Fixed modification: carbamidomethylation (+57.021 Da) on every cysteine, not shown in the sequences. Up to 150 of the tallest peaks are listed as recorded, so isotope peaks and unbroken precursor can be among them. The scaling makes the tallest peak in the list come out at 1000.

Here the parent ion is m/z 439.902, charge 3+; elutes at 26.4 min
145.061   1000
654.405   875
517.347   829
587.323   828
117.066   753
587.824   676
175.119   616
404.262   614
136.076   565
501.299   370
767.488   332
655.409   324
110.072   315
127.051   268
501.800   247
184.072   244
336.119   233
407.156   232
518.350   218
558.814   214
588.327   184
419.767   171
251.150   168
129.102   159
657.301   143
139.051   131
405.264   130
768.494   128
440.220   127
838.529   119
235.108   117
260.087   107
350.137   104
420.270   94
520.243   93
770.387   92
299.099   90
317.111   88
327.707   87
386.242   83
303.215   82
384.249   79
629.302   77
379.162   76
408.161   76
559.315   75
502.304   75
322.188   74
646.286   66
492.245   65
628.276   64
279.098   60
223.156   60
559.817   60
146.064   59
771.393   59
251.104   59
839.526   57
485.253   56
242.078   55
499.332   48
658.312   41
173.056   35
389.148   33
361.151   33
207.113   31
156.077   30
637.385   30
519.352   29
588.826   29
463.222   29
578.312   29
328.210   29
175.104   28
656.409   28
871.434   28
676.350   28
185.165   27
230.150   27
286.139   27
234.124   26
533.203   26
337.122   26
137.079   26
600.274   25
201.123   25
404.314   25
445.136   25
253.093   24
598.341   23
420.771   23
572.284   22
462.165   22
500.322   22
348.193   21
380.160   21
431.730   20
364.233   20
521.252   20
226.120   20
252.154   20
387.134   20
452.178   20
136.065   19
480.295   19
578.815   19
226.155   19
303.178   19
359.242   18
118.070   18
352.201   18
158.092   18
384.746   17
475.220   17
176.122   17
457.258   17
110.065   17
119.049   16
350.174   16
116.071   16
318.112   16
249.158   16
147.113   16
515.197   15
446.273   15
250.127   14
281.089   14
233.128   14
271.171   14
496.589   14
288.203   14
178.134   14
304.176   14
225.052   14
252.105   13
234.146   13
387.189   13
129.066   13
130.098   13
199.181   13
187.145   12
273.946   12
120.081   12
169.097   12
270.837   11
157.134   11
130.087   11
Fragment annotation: y1 at 175.119 | y2 at 303.215 | y3 at 404.262 | y4 at 517.347 | y5 at 654.405 | y5²⁺ at 327.707 | y6 at 767.488 | y6²⁺ at 384.249 | y7 at 838.529 | y7²⁺ at 419.767 | y8²⁺ at 501.299 | y9²⁺ at 558.814 | y10²⁺ at 587.323 | b2 at 145.061 | b4 at 317.111 | y1-NH3 at 158.092 | y4-H2O at 499.332 | y4-NH3 at 500.322 | y5-NH3 at 637.385 | y10-H2O²⁺ at 578.312 | b2-H2O at 127.051 | b3-H2O at 184.072 | b4-H2O at 299.099 | b5-H2O at 462.165 | b6-H2O at 533.203 | b7-H2O at 646.286 | a2 at 117.066 | GD internal at 173.056 | YA-CO internal at 207.113 | LH-CO internal at 223.156 | TK internal at 230.150 | YA internal at 235.108 | SGD-H2O internal at 242.078 | DY-CO internal at 251.104 | LH internal at 251.150 | SGD internal at 260.087 | DY internal at 279.098 | ALH internal at 322.188 | GDY internal at 336.119 | YAL internal at 348.193 | DYA internal at 350.137 | HIT internal at 352.201 | LHI internal at 364.233 | GDYA internal at 407.156 | DYAL internal at 463.222 | HITK internal at 480.295 | YALH internal at 485.253 | Imm-H at 110.072 | Imm-Y at 136.076 | a2 isotope at 118.070 | Imm-Y isotope at 137.079 | b2 isotope at 146.064 | y1 isotope at 176.122 | DY-CO internal isotope at 252.105 | LH internal isotope at 252.154 | b4 isotope at 318.112 | y5²⁺ isotope at 328.210 | GDY internal isotope at 337.122 | y3 isotope at 405.264 | GDYA internal isotope at 408.161 | y7²⁺ isotope at 420.270 | y7²⁺ 2nd isotope at 420.771 | y8²⁺ isotope at 501.800 | y8²⁺ 2nd isotope at 502.304 | y4 isotope at 518.350 | y4 2nd isotope at 519.352 | y9²⁺ isotope at 559.315 | y9²⁺ 2nd isotope at 559.817 | y10-H2O²⁺ isotope at 578.815 | y10²⁺ isotope at 587.824 | y10²⁺ 2nd isotope at 588.327 | y10²⁺ 3rd isotope at 588.826 | y5 isotope at 655.409 | y5 2nd isotope at 656.409 | y6 isotope at 768.494 | y7 isotope at 839.526
Likeliest peptide: GSGDYALHITKR, probability 0.99
Theoretical neutral mass: 1316.6837 Da
Bonds covered: 10 of 11
Source protein: Thyrotropin-releasing hormone-degrading ectoenzyme (TRHDE, Q9UKU6)
Residues: 409-420
Organism: Homo sapiens
Stretches of unproven order: G1-S2

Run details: The biological material was derived from Homo sapiens. Digestion: trypsin. Ion dissociation was performed by HCD.